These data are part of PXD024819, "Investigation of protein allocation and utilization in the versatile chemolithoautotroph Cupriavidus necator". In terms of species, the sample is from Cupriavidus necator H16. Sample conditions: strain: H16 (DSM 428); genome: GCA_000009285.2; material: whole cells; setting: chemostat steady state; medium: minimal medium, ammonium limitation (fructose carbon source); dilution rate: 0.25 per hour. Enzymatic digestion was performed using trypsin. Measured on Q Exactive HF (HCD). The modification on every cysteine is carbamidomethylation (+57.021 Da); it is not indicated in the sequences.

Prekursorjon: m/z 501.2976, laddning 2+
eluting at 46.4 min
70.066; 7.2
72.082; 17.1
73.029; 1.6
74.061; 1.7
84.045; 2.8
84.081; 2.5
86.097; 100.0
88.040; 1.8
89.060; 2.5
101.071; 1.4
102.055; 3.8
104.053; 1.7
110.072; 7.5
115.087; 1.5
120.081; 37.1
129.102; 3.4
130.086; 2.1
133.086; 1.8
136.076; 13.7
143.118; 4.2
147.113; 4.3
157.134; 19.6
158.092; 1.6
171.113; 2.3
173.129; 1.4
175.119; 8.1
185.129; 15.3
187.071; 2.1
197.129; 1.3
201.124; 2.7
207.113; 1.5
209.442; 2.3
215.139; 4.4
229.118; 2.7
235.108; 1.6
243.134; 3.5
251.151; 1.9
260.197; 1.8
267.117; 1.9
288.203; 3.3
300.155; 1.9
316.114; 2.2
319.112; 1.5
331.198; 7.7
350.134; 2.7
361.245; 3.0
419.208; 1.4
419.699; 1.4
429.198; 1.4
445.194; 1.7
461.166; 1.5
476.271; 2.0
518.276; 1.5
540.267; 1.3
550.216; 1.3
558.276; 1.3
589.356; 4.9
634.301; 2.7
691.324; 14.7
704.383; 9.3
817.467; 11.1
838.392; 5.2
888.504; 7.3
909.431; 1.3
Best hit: IAIDLDTLK (prob. 0.99)
Chemical formula: C45H80N10O15; Theoretical neutral mass: 1000.5805 Da; Precursor mass error: +0.2 ppm; Explained intensity: 53%; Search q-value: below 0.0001; Protein: Cysteine desulfurase IscS (iscS, Q0K3Y3); Observed mass: 1000.581 Da
Explained peaks:
- 147.113: y1
- 260.197: y2
- 361.245: y3
- 476.271: y4
- 589.356: y5
- 704.383: y6
- 817.467: y7
- 888.504: y8
- 185.129: b2
- 129.102: y1-H2O
- 130.086: y1-NH3
- 157.134: a2
- 197.129: TL-H2O internal
- 201.124: ID-CO internal
- 215.139: TL internal
- 229.118: ID internal
- 300.155: AID internal
- 445.194: DLDT internal
- 74.061: T immonium
- 84.081: K-NH3 immonium
- 86.097: L/I immonium
- 88.040: D immonium